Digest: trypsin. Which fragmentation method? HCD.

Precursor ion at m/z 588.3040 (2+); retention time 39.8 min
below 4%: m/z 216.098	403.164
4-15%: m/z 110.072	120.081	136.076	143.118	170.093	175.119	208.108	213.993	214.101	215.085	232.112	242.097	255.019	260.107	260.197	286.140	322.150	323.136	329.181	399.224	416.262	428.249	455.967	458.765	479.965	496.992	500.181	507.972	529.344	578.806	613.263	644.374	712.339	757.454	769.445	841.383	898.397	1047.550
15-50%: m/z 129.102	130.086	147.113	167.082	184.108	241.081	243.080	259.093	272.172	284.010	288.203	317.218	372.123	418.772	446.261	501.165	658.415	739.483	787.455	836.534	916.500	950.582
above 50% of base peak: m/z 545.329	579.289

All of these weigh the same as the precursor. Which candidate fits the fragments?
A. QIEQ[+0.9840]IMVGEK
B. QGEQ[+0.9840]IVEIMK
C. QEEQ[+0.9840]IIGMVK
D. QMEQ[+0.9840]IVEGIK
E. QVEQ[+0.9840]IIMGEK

Option D. Matches among the b and y ions: 2 for A, 2 for B, 2 for C, 9 for D and 2 for E.

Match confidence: 99%
Annotation:
545.329  y5
916.500  y8
658.415  y6
446.261  y4
317.218  y3
129.102  y1-H2O
147.113  y1
787.455  y7
259.093  EQ[+0.9840] internal
372.123  b3-NH3
501.165  b4-NH3
243.080  b2-NH3
130.086  y1-NH3
241.081  EQ[+0.9840]-H2O internal
232.112  a2
500.181  b4-H2O
613.263  b5-H2O
898.397  b8-H2O
242.097  b2-H2O
260.197  y2
428.249  y4-H2O
841.383  b7-H2O
769.445  y7-H2O
286.140  VEG internal
260.107  b2
712.339  b6-H2O
399.224  IVEG internal